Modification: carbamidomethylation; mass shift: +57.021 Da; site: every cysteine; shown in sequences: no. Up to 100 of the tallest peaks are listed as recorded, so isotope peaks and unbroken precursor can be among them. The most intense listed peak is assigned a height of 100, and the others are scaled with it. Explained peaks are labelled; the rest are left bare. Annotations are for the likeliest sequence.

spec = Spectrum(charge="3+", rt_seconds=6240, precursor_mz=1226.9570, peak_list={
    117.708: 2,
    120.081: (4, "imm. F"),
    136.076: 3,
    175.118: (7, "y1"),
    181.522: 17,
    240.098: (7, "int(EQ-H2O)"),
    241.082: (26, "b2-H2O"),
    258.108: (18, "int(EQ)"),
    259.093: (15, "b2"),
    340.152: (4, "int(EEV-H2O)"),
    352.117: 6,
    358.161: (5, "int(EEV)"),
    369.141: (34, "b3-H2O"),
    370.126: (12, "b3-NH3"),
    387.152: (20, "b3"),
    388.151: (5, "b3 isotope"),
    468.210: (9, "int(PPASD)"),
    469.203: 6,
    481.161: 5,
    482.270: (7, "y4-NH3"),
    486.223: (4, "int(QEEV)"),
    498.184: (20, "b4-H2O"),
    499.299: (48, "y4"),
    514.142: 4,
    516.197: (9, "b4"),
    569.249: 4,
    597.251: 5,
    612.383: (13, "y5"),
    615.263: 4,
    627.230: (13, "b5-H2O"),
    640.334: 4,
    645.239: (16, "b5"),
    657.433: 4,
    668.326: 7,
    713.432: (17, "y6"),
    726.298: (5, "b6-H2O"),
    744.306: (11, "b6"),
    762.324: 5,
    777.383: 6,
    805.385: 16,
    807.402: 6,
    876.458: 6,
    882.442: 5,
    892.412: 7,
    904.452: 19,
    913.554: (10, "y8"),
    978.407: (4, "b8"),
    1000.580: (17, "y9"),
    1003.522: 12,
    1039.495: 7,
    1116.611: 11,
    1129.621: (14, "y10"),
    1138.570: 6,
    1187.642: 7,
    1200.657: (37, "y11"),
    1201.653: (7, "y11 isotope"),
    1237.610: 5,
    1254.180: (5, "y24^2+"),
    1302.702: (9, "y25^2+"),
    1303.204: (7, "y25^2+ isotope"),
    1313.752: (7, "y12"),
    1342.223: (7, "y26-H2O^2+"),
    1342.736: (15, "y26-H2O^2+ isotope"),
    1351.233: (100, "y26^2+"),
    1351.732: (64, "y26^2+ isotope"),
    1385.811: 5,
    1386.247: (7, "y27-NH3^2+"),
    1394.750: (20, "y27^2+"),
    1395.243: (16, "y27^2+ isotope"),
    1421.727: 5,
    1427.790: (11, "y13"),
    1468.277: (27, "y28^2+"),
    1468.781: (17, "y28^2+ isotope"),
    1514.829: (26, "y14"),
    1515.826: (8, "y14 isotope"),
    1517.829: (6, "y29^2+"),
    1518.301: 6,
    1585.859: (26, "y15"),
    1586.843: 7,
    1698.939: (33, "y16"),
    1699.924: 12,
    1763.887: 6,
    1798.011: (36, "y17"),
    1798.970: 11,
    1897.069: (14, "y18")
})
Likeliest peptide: EEQEEVFSPPASDTVHVVLASNIAESSLTLPQVR
Est. probability: 0.99
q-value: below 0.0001 | Protein: Helicase associated domain (Ha2) protein (TGME49_318440, A0A125YMN8) | Neutral mass: 3677.849 Da

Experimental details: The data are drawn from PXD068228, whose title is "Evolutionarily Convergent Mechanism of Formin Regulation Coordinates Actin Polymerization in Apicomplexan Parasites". This sample is of Toxoplasma gondii ME49 origin. The sample: strain: ME49; extract: in-gel tryptic digest. Proteins were subjected to digestion with trypsin. Which instrument? Orbitrap Eclipse.